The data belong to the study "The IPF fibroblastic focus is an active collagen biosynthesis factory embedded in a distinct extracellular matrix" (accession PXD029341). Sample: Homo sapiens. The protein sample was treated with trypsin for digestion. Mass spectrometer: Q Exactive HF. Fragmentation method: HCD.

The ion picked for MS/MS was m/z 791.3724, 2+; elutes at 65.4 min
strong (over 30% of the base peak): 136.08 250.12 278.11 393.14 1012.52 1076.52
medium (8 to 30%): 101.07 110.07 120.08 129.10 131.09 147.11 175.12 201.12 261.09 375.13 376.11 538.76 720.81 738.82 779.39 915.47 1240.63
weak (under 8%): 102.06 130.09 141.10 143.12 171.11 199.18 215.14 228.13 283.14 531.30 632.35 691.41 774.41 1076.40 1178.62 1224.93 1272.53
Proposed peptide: NYDIPAEM[+15.9949]TGLWR (high, 99%)
PTMs: oxidation on M8 | Error: +0.6 ppm | Backbone bonds with an ion: 7 of 12 | Source protein: Chloride intracellular channel protein 5 (CLIC5, Q9NZA1) | Order taken from the database: N1-Y2, P5-E7, G10-W12
Peak annotations:
102.06	E immonium
136.08	Y immonium
143.12	GL-CO internal
171.11	GL internal
175.12	y1
250.12	a2
261.09	b2-NH3
278.11	b2
375.13	b3-H2O
376.11	b3-NH3
393.14	b3
531.30	y4
538.76	y9++
632.35	y5
779.39	y6
915.47	y8-CH4SO
1012.52	y9-CH4SO
1076.52	y9
1240.63	y11-CH4SO